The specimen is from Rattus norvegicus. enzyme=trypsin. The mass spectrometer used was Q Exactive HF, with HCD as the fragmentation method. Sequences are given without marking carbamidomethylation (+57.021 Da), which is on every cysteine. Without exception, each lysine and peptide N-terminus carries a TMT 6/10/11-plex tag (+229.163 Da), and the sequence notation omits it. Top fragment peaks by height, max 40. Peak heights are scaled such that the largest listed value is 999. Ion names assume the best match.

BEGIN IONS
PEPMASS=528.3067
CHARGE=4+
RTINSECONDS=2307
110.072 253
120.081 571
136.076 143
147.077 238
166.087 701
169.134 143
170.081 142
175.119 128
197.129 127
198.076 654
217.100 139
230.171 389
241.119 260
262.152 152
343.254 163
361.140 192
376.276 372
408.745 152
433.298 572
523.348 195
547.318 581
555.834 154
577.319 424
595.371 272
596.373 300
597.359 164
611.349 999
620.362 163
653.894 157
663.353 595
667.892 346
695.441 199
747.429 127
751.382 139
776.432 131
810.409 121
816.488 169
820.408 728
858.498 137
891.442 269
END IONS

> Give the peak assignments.
y1 = 376.276, y2 = 433.298, y4 = 663.353, y5 = 776.432, b1 = 343.254, b5²⁺ = 547.318, b6²⁺ = 611.349, b7²⁺ = 667.892, YKDD internal = 751.382, imm. Y = 136.076, intact tag = 230.171

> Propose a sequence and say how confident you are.
LYKDDQLLDDGK
Estimated confidence: high, 99%
Alternative assignments: none found

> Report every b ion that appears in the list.
b1, b5, b6 and b7.